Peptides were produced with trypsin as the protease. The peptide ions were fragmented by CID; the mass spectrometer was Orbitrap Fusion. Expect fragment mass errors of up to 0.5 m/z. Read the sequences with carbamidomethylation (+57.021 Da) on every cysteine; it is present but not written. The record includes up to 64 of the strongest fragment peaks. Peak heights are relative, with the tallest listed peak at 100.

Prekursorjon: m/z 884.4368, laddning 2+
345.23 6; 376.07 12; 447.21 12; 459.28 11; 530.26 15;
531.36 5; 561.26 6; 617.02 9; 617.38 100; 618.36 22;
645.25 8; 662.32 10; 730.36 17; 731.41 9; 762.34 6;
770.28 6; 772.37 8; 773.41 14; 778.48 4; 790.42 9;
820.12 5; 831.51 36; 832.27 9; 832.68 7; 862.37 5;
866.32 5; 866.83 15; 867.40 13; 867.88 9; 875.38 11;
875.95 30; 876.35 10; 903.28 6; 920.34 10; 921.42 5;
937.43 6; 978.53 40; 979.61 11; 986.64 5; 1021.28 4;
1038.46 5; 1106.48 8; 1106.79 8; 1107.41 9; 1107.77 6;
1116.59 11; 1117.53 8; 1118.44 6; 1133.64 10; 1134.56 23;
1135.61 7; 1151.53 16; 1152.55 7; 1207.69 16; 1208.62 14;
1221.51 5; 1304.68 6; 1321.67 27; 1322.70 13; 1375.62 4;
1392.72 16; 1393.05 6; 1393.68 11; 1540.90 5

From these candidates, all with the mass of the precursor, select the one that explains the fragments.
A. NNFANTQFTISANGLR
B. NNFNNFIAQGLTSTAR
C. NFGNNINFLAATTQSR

Answer: A
Matched b and y ions by option: 20 for A, 3 for B and 2 for C.

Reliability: confident
Fragment matches:
345.23,y3
459.28,y4
530.26,y5
617.38,y6
730.36,y7
831.51,y8
978.53,y9
1106.79,y10
1207.69,y11
1321.67,y12
1392.72,y13
376.07,b3
447.21,b4
561.26,b5
662.32,b6
790.42,b7
937.43,b8
1038.46,b9
1151.53,b10
1304.68,y12-NH3
1375.62,y13-NH3
645.25,b6-NH3
772.37,b7-H2O
773.41,b7-NH3
920.34,b8-NH3
1021.28,b9-NH3
1134.56,b10-NH3
1221.51,b11-NH3
762.34,a7
875.38,parent-H2O++
531.36,y5 13C
618.36,y6 13C
731.41,y7 13C
921.42,b8-NH3 13C
979.61,y9 13C
1135.61,b10-NH3 13C
1152.55,b10 13C
1208.62,y11 13C
1322.70,y12 13C